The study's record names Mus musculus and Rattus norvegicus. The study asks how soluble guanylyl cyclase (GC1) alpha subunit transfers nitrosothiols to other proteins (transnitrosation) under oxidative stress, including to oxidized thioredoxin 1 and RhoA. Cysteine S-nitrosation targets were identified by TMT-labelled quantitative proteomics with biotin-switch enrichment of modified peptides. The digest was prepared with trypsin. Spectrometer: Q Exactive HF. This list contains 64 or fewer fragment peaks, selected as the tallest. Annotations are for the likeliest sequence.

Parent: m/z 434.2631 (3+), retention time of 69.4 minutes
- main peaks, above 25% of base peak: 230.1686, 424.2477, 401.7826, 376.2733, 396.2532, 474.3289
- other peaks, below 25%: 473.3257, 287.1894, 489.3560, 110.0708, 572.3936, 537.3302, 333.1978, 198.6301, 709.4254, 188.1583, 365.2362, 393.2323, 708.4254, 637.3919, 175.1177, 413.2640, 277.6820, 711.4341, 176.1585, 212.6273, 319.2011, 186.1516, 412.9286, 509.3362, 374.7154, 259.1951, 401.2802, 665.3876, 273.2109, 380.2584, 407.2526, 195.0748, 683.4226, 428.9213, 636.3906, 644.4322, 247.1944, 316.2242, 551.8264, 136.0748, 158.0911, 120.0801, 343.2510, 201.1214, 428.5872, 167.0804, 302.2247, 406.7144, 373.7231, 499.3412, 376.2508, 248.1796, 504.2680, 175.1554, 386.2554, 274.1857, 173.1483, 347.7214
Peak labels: 376.2733 y1 +K[TMT6plex], 489.3560 y2 +L, 636.3906 y3 +M[Oxidation], 287.1894 b1 +[TMT6plex]-G, 424.2477 b2 +H, 212.6273 b2 2+, 537.3302 b3 +L, 665.3876 b4 +Q, 333.1978 b4 2+, 406.7144 b5 2+ +M[Oxidation], 572.3936 y3-CH4SO, 259.1951 a1, 396.2532 a2, 509.3362 a3, 637.3919 a4, 412.9286 precursor-CH4SO 3+, 428.5872 precursor-NH3 3+, 110.0708 immonium H, 230.1686 intact tag, 413.2640 precursor-CH4SO 3+ isotope, 428.9213 precursor-NH3 3+ isotope
Candidate: [TMT6plex]-GHLQM[Oxidation]LK[TMT6plex] (confidence 0.99)
Modifications: a TMT 6/10/11-plex tag on the N-terminus, oxidation on M5 and a TMT 6/10/11-plex tag on K7 | Formula: C52[13C]8H103N13[15N]2O14S | Precursor error: -4.9 ppm | Share of listed intensity explained: 59% | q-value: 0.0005 | Measured neutral mass: 1299.767 Da